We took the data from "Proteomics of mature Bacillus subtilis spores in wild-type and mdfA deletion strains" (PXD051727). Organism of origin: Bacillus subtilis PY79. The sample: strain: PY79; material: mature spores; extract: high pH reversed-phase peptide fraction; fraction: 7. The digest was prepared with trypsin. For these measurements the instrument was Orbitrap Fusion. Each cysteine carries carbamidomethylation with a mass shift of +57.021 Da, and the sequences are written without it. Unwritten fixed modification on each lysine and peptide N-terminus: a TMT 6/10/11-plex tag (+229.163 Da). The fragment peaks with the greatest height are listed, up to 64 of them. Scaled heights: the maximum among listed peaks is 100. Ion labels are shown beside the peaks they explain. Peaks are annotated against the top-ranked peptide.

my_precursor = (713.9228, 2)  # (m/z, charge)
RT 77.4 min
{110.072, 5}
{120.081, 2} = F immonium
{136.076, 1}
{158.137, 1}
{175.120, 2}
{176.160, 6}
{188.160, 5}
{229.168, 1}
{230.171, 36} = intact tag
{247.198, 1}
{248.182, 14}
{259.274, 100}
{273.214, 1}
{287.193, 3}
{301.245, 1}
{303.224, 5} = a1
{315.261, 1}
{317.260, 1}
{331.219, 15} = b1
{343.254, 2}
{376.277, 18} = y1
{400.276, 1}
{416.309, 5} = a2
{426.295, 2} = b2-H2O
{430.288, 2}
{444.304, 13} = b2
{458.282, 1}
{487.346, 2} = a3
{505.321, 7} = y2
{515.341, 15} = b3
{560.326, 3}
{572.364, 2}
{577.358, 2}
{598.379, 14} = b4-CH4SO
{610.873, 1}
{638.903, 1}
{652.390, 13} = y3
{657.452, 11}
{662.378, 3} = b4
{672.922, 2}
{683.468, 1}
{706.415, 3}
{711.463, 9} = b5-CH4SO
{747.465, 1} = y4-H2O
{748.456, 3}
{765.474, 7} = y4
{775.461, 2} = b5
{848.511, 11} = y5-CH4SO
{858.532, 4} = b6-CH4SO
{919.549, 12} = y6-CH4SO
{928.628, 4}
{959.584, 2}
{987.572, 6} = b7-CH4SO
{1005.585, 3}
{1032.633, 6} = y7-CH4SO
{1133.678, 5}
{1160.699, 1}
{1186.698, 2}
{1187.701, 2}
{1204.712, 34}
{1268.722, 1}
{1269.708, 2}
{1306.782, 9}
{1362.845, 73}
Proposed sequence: TLAM[+15.9949]IFEK
Est. probability: 99%
Alternative assignments: -
PTMs: oxidation on M4 | Molecular formula: C60[13C]8H113N11[15N]2O17S | Mass error: +0.2 ppm | Bonds covered: 7 of 7 | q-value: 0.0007 | Protein match: Ornithine carbamoyltransferase (argF, P18186) | Order taken from the database: none